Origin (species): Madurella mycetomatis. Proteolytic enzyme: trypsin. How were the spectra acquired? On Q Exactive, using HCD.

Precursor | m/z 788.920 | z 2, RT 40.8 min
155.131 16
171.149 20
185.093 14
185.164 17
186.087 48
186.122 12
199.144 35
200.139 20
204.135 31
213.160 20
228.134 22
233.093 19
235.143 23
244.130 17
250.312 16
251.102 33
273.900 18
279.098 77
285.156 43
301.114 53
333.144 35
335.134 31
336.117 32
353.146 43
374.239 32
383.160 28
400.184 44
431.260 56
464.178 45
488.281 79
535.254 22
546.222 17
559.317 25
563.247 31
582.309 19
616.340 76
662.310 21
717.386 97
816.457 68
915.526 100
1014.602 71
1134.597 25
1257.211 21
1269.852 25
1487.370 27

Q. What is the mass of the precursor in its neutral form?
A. Take the m/z, subtract 1.00728, multiply what remains by 2, and you get 1575.825 Da.

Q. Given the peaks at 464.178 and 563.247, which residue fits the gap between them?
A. The gap comes to 99.069. The residue that fits is valine (V), residue mass 99.068.

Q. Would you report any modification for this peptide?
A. No.

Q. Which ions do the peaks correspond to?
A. {"171.149": "int VV-28", "186.087": "int GQ", "186.122": "y(2)-18", "199.144": "int VV", "200.139": "int QV-28", "204.135": "y(2)", "228.134": "int QV", "251.102": "a(2)", "279.098": "b(2)", "285.156": "int GQV", "301.114": "int DGQ", "336.117": "b(3)", "374.239": "y(4)", "400.184": "int DGQV", "431.260": "y(5)", "464.178": "b(4)", "488.281": "y(6)", "535.254": "a(5)", "546.222": "b(5)-17", "559.317": "y(7)", "563.247": "b(5)", "616.340": "y(8)", "662.310": "b(6)", "717.386": "y(9)", "816.457": "y(10)", "915.526": "y(11)", "1014.602": "y(12)"}

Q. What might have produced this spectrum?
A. YDGQVVVVTGAGGGLGK
P(correct): 0.99

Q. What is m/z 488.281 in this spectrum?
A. m/z: 488.281 | Ion: y(6) | Description: the last 6 residues (GGGLGK), charge 1+

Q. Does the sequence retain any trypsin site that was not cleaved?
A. No, none.

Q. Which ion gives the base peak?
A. The peak at m/z 915.526 is y(11): the last 11 residues (VVTGAGGGLGK), charge 1+.